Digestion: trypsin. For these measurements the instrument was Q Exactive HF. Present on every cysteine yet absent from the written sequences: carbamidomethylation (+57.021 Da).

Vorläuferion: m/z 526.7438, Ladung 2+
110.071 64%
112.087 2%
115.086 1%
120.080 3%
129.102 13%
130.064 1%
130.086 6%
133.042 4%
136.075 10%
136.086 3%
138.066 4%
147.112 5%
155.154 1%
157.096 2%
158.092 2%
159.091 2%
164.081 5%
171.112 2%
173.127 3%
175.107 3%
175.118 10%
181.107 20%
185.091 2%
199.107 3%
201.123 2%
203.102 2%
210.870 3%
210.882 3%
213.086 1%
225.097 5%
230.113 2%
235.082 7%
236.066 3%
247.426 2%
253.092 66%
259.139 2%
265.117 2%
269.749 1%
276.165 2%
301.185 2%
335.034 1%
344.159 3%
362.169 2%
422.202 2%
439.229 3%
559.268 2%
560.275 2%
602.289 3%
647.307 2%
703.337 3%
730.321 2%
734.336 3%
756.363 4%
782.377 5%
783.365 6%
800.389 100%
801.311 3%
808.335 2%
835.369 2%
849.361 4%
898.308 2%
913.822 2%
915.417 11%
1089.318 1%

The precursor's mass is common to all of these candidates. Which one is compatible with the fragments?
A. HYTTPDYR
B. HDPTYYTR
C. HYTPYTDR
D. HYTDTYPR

Select B (HDPTYYTR). Matched b and y ion counts: 2 for A, 8 for B, 2 for C and 2 for D.

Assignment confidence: 99%
Fragment assignments:
  110.071 imm. H
  112.087 imm. R-NH3
  136.075 imm. Y
  158.092 y(1)-NH3
  171.112 int PT-CO
  175.118 y(1)
  185.091 int DP-CO
  199.107 int PT
  213.086 int DP
  225.097 a(2)
  235.082 b(2)-H2O
  253.092 b(2)
  259.139 y(2)-NH3
  265.117 int TY
  276.165 y(2)
  344.159 int PTY-H2O
  362.169 int PTY
  422.202 y(3)-NH3
  439.229 y(3)
  602.289 y(4)
  703.337 y(5)
  782.377 y(6)-H2O
  783.365 y(6)-NH3
  800.389 y(6)
  915.417 y(7)